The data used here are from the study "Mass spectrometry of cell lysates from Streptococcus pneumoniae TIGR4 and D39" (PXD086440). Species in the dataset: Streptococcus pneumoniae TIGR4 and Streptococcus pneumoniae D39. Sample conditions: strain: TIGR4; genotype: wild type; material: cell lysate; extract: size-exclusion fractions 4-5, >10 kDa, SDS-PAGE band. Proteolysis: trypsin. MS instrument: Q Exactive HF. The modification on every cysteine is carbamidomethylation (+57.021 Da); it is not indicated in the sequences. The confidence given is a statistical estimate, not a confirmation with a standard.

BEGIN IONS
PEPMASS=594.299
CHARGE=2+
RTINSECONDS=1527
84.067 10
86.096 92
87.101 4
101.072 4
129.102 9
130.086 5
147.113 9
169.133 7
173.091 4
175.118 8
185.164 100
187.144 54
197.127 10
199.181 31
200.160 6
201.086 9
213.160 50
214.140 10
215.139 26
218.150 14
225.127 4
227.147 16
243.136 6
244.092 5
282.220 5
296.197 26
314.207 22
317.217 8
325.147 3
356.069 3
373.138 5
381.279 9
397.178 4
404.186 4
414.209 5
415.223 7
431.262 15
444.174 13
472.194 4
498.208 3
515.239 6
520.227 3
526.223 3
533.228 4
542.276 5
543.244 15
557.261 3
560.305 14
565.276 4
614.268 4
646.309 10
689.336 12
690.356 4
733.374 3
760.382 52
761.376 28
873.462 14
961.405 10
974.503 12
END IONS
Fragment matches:
- y1 +R, 175.118
- y3 +ND, 404.186
- y4 +E, 533.228
- y5 +I, 646.309
- y8 +AED, 961.405
- b5, 542.276
- a2, 199.181
- Imm-L/I, 86.096
- Imm-L/I isotope, 87.101
Call: LLAEDIENDR
Certainty: almost certain
Could also be: n/a
PTMs: none
Explained intensity: 20%
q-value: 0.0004
Protein match: Alanine--tRNA ligase (alaS, Q04JW5)
Position in protein: 188-197
Precursor neutral mass: 1186.583 Da
Order not fixed by the main ion series: A3-D5, N8-D9
Likely co-fragmented peptide: VLTIAEENVAK/2 at m/z 593.84, with y1 147.113, b2 213.160, y2 218.150, b3 314.207, y3 317.217, y6 689.336, y7 760.382, y8 873.462, y9 974.503